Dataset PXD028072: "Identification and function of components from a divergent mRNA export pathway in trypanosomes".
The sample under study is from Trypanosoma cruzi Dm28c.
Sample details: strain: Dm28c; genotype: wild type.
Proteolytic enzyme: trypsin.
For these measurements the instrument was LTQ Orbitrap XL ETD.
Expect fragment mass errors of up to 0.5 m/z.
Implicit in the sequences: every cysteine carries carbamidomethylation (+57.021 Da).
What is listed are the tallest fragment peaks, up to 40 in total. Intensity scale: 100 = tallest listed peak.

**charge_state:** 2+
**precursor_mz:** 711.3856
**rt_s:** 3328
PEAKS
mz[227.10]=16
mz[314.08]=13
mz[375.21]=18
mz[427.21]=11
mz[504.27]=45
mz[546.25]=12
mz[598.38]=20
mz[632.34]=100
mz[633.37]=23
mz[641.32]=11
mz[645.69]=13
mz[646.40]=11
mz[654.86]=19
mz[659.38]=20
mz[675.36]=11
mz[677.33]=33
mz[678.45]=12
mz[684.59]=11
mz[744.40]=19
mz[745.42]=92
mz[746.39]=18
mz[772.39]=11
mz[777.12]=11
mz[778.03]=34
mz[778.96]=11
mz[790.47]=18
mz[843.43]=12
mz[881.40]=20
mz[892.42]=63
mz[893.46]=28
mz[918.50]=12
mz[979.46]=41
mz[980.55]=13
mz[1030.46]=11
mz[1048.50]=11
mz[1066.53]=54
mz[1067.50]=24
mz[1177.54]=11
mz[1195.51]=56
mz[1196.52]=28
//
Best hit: ILESSFIQESLR (prob. 99%)
Modified residues: none; Formula: C63H104N16O21; Mass error: +0.3 ppm; Explained intensity: 80%; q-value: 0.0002; Protein match: non-specific serine/threonine protein kinase (TCDM_00285, V5C224); Organism: Trypanosoma cruzi; Observed mass: 1420.757 Da; Order taken from the database: S10-R12
Identified fragments: y3 375.21 | y4 504.27 | y5 632.34 | y6 745.42 | y7 892.42 | y8 979.46 | y9 1066.53 | y10 1195.51 | y10^2 598.38 | y11^2 654.86 | b2 227.10 | b6 677.33 | b7 790.47 | b8 918.50 | y9-H2O 1048.50 | y10-H2O 1177.54 | b6-H2O 659.38 | b7-H2O 772.39 | b9-NH3 1030.46 | y5 iso1 633.37 | b6 iso1 678.45 | y6 iso1 746.39 | y7 iso1 893.46 | y8 iso1 980.55 | y9 iso1 1067.50 | y10 iso1 1196.52